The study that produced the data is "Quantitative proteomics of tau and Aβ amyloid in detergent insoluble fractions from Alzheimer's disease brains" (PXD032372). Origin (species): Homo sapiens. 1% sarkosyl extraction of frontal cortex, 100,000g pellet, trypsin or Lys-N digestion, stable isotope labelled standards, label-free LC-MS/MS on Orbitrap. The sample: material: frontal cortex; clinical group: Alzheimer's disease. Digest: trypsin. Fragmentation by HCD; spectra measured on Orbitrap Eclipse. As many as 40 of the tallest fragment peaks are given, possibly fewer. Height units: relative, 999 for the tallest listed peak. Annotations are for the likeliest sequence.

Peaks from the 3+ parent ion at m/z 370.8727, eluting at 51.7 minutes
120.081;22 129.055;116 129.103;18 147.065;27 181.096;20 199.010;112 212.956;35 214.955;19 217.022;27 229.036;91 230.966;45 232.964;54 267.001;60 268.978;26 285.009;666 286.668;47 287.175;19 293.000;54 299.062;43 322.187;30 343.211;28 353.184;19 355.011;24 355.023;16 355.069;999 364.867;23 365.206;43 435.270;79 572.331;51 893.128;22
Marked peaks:
120.081	immonium F
286.668	y4^2+
322.187	y2
343.211	y5^2+
364.867	precursor-H2O^3+
435.270	y3
572.331	y4
Best candidate: QPAELHLFR
Match probability: 0.90
Matched intensity: 10%
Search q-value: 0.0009
Order not fixed by the main ion series: Q1-E4, F8-R9